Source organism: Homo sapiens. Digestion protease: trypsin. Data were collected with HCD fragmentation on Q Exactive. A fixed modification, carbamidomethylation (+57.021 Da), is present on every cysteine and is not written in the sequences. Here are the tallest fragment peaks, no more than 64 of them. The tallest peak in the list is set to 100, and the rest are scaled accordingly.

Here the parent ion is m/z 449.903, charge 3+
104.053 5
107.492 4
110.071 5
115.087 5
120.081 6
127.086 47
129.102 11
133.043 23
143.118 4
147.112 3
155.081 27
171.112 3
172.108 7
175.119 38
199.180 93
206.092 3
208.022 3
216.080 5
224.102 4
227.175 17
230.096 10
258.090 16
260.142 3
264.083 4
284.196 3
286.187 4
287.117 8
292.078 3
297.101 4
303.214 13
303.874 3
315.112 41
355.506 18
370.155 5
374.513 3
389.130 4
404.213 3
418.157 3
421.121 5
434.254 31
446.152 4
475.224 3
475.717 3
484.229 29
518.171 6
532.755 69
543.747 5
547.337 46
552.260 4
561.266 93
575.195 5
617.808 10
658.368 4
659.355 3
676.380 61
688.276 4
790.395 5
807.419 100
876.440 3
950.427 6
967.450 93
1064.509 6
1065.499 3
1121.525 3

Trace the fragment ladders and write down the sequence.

Precursor m/z 449.903 at 3+ works out to 1346.687 Da neutral mass.

From the C-terminus, the y series, with water plus one proton (19.018) as its origin:
y1 175.119: +156.101 = R
y2 303.214: +128.095 = K
y3 434.254: +131.040 = M
y4 547.337: +113.083 = L/I
y5 676.380: +129.043 = E
y6 807.419: +131.039 = M
y7 967.450: +160.031 = C(+57.02)
y8 1064.509: +97.059 = P
y9 1121.525: +57.016 = G
Last y ion to MH+: 226.17 = tentatively L/I + L/I

b series, reading in from the N-terminus, initial value a proton (1.007):
b2 227.175: +226.168 = tentatively L/I + L/I
b3 284.196: +57.021 = G

From these steps alone: [226.168 Da]GPCMELMKR. L stands for leucine or isoleucine, which have the same mass.

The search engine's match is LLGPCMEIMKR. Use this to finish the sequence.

LL weighs 226.168, for the gap of 226.168.
Total: 1346.687 Da calculated, 1346.687 Da from the precursor.

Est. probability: 99%
Labelled peaks: 104.053 = M immonium | 127.086 = int(GP-CO) | 133.043 = C(cam) immonium | 143.118 = int(LG-CO) | 155.081 = int(GP) | 171.112 = int(LG) | 175.119 = y1 | 199.180 = a2 | 227.175 = b2 | 230.096 = int(PC-CO) | 258.090 = int(PC) | 260.142 = int(MK) | 264.083 = int(CM-CO) | 284.196 = b3 | 286.187 = y2-NH3 | 292.078 = int(CM) | 303.214 = y2 | 315.112 = int(GPC) | 355.506 = y8 3+ | 374.513 = y9 3+ | 389.130 = int(PCM) | 404.213 = y6 2+ | 421.121 = int(CME) | 434.254 = y3 | 446.152 = int(GPCM) | 475.224 = y7-H2O 2+ | 475.717 = y7-NH3 2+ | 484.229 = y7 2+ | 518.171 = int(PCME) | 532.755 = y8 2+ | 547.337 = y4 | 552.260 = y9-H2O 2+ | 561.266 = y9 2+ | 617.808 = y10 2+ | 658.368 = y5-H2O | 659.355 = y5-NH3 | 676.380 = y5 | 790.395 = y6-NH3 | 807.419 = y6 | 950.427 = y7-NH3 | 967.450 = y7 | 1064.509 = y8 | 1121.525 = y9